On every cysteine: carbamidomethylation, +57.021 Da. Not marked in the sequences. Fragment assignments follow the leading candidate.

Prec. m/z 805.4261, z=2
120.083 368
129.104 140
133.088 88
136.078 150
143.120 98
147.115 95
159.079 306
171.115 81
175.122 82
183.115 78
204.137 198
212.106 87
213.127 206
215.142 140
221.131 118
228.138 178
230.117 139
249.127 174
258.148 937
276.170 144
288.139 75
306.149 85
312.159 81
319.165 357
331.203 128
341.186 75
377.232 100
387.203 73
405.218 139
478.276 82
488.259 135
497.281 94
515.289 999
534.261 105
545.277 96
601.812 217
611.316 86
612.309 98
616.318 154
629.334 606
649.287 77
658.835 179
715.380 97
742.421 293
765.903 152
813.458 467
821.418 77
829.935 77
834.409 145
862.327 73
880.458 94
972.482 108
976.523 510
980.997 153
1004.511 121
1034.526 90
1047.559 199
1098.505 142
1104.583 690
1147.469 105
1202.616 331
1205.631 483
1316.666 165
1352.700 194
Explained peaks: 147.115 y(1), 204.137 y(2), 319.165 y(3), 515.289 y(5), 629.334 y(6), 742.421 y(7), 813.458 y(8), 976.523 y(9), 1047.559 y(10), 1104.583 y(11), 1205.631 y(12), 1352.700 y(13), 159.079 b(2), 258.148 b(3), 405.218 b(4), 129.104 y(1)-H2O, 612.309 y(6)-NH3, 488.259 b(5)-H2O, 545.277 b(6)-H2O, 616.318 b(7)-H2O, 212.106 internal NP, 221.131 internal FT-CO, 228.138 internal IN, 230.117 internal TGA, 249.127 internal FT, 288.139 internal FTG-H2O, 306.149 internal FTG, 312.159 internal PVN[Deamidated], 120.083 imm(F), 136.078 imm(Y)
What it could be:
* TGVFTGAYAINPVN[Deamidated]GK [99%]
PTMs: deamidation on N14 | Error: +14.2 ppm | Intensity explained: 68% | Bonds covered: 13 of 15 | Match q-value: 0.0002 | Order taken from the database: T1-G2, P12-V13

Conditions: Sample conditions: material: bacterial cells; medium: meat simulation medium; time: exponential growth phase. Proteolysis was carried out with trypsin. Mass spectrometer Q Exactive HF-X, fragmentation HCD.